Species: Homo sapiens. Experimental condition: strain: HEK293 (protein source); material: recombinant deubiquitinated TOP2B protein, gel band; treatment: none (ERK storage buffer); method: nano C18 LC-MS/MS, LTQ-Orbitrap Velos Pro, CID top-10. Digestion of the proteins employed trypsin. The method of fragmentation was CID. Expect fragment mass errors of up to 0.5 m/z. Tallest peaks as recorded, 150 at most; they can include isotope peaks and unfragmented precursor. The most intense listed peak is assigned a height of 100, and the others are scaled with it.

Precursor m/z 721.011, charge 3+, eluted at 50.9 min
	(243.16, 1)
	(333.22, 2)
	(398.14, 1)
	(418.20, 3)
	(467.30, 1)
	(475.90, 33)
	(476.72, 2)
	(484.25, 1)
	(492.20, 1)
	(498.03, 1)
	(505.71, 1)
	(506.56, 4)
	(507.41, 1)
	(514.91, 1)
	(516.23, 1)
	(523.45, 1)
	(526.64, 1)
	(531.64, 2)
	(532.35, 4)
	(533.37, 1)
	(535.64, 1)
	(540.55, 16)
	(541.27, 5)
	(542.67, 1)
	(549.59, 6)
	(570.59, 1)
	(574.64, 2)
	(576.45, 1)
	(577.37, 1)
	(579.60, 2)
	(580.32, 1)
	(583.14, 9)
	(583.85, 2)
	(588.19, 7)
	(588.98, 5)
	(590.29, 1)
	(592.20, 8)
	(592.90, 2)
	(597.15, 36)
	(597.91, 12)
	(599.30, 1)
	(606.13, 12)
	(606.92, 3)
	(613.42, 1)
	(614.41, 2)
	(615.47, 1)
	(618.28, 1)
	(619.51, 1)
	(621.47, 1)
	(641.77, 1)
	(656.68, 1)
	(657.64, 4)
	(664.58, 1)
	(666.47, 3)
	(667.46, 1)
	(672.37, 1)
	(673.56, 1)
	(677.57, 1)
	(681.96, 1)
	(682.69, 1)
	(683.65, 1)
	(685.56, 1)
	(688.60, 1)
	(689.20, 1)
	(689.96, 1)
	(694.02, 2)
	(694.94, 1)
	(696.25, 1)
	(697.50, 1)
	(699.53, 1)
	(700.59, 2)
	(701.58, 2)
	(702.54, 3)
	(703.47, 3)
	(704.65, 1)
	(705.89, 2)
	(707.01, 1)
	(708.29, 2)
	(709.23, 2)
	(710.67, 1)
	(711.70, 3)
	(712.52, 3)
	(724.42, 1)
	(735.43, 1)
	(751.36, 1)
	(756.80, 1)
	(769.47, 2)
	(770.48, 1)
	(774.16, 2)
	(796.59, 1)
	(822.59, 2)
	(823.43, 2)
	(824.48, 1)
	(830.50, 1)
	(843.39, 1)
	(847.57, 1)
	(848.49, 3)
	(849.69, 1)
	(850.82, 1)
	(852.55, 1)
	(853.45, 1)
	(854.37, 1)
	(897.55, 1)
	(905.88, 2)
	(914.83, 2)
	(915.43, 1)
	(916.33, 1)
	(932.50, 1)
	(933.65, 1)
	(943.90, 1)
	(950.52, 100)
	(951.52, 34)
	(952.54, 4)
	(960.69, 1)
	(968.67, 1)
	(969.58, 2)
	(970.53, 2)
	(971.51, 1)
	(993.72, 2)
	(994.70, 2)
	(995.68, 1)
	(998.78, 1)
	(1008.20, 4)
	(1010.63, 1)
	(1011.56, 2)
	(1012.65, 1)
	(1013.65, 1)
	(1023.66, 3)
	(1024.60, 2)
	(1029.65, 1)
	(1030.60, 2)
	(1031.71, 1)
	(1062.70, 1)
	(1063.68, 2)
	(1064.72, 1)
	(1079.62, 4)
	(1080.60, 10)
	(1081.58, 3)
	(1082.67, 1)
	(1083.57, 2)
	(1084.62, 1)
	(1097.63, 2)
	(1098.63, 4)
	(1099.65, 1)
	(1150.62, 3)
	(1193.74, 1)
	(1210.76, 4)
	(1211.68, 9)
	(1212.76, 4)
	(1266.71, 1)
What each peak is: y7++ = 475.90 | b8++ = 506.56 | y8++ = 532.35 | b10++ = 606.13 | y10++ = 657.64 | b7 = 848.49 | b7 iso1 = 849.69 | y7 = 950.52 | y7 iso1 = 951.52 | b16++ = 1008.20 | y16++ = 1023.66 | y8 = 1063.68 | y8 iso1 = 1064.72 | b9-H2O = 1080.60 | b9 = 1098.63 | b9 iso1 = 1099.65 | y9 = 1150.62 | b10 = 1211.68 | b10 iso1 = 1212.76
Putative peptide: N[+0.9840]KQELSFYSIPEFDEWK
Reliability: uncertain
Alternatives: NKQ[+0.9840]ELSFYSIPEFDEWK - uncertain
From protein: DNA topoisomerase 2-beta (TOP2B, Q02880)
Location: 604-620
Organism: Homo sapiens